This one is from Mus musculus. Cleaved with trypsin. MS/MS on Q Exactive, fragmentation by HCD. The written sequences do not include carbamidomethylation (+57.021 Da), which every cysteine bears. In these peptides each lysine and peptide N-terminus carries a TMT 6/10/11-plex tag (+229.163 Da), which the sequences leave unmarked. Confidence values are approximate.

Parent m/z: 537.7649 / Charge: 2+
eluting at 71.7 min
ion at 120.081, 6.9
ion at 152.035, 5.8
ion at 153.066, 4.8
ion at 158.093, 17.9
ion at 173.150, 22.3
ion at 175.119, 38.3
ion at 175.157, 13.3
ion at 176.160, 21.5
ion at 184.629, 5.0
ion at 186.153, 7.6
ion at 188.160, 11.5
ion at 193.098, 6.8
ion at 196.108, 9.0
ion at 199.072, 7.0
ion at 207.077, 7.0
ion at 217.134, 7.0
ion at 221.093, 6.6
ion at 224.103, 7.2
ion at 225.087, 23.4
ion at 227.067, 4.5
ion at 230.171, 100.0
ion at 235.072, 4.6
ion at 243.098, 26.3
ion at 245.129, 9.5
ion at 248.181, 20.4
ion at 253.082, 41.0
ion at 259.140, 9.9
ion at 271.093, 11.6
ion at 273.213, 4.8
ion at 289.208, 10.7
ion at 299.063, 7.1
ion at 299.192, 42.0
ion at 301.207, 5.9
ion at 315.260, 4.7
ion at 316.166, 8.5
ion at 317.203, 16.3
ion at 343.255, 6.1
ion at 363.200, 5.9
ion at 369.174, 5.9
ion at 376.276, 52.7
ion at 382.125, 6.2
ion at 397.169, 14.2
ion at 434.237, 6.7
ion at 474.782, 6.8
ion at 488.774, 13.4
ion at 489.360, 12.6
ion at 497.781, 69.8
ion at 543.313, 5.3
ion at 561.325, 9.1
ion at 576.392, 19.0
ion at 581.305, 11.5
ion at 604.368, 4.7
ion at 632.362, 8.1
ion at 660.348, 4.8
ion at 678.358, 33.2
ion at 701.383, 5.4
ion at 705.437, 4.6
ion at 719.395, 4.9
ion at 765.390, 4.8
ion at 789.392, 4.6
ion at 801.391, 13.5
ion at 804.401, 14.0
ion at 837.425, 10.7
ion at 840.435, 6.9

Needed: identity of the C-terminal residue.
Arginine, i.e. R.

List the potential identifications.
* S(+79.97)PFASTR	0.99

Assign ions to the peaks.
175.119  y1
363.200  y3
434.237  y4
581.305  y5
678.358  y6
397.169  b1
158.093  y1-NH3
259.140  y2-NH3
660.348  y6-H2O
543.313  b3-H3PO4
701.383  b5-H3PO4
369.174  a1
488.774  precursor-H3PO4++
120.081  imm. F
230.171  whole tag

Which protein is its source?
E3 ubiquitin-protein ligase Praja-1 (Pja1, O55176), residues 32 to 38.